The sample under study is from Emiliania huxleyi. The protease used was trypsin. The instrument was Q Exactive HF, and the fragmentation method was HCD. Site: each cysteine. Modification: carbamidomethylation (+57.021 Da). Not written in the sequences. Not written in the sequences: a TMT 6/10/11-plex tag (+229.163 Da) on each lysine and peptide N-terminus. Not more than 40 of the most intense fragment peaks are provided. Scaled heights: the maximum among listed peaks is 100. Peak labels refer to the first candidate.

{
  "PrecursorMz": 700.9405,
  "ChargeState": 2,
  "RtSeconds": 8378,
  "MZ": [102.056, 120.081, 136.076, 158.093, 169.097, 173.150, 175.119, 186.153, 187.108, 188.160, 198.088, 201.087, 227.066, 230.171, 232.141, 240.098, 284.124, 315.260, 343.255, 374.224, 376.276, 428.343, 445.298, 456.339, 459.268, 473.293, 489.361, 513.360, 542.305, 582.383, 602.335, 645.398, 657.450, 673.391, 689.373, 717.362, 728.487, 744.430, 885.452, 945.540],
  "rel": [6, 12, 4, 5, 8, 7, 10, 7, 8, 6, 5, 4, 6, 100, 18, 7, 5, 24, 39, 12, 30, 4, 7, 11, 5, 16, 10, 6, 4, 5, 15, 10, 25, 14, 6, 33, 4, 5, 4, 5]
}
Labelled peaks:
y1: 376.28
y2: 489.36
y4: 657.45
y5: 728.49
y7: 945.54
b1: 343.26
b2: 456.34
b3: 513.36
b4: 673.39
b5: 744.43
a1: 315.26
a2: 428.34
a4: 645.40
cleaved tag: 230.17
Likeliest peptide: LIGCAPAIK
Posterior probability: 0.99
Molecular formula: C58[13C]8H115N13[15N]2O15S; Explained intensity: 56%; Cleavages seen: 7 of 8; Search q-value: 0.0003; Organism: Emiliania huxleyi; Neutral mass: 1399.866 Da; Residues whose order the peaks leave open: P6-A7